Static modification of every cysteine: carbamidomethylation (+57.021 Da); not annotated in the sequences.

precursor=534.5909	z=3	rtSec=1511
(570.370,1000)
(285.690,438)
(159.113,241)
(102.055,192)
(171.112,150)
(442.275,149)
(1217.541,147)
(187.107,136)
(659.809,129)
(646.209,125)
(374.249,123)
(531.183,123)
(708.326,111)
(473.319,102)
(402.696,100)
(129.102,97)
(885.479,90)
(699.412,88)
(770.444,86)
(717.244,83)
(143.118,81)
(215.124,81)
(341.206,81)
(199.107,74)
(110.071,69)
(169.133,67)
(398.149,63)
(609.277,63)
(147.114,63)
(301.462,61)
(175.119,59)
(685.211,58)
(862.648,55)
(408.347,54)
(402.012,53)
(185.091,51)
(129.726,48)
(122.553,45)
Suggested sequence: VSPTGCDDAEPVARK - confident
Modifications: only the fixed ones; Theoretical neutral mass: 1600.7515 Da; Precursor error: -0.4 ppm; Intensity explained: 78%; Cleavages seen: 10 of 14; Observed mass: 1600.751 Da; Peptide ends: one end was not made by the enzyme
Ion assignments: 102.055 (imm E), 129.102 (y1-H2O), 143.118 (internal VA-CO), 147.114 (y1), 159.113 (a2), 171.112 (internal VA), 185.091 (internal SP), 187.107 (b2), 199.107 (internal PT), 285.690 (y5++), 341.206 (y6-H2O++), 374.249 (y3), 473.319 (y4), 531.183 (internal PTGCD), 570.370 (y5), 609.277 (y11++), 646.209 (internal PTGCDD), 659.809 (y12++), 699.412 (y6), 708.326 (y13++), 770.444 (y7), 885.479 (y8), 1217.541 (y11)

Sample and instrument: Taxon: Sus scrofa domesticus. Enzyme used for proteolysis: trypsin. The peptide ions were fragmented by HCD; the mass spectrometer was Q Exactive HF.